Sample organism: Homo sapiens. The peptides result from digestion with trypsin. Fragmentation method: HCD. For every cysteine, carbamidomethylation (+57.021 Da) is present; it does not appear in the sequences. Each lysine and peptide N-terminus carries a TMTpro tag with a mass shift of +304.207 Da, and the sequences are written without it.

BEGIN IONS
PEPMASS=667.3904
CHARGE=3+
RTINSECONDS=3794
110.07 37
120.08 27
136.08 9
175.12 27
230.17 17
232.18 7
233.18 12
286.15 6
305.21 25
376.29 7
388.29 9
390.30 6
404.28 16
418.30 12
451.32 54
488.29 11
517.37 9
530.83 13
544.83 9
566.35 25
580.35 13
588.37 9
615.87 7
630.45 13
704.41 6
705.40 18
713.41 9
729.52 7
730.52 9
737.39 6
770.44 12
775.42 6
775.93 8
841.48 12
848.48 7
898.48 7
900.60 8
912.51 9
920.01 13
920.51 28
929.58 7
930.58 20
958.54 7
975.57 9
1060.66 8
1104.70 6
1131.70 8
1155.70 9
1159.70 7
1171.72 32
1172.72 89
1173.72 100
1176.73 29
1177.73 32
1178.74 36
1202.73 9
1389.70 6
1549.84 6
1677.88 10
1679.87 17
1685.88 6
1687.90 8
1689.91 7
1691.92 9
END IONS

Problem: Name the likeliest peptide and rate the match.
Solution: FRNPVGIAAGFDK [0.99]

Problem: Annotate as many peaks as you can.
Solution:
Imm-F 120.08
intact tag 305.21
y1 451.32
b6++ 488.29
b7++ 544.83
y2 566.35
b8++ 580.35
b9++ 615.87
b3-H2O 704.41
b3-NH3 705.40
y3 713.41
y4 770.44
b12++ 775.42
b12++ isotope 775.93
y5 841.48
y6 912.51
b6-NH3 958.54
b6 975.57
a8 1131.70
b8 1159.70
b12 1549.84

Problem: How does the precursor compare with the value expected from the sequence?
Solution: Since the calculated m/z is 667.3906, the error works out to -0.3 ppm.

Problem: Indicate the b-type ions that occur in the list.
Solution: b6, b7, b8, b9 and b12.

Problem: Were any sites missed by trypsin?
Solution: 1, located after R2.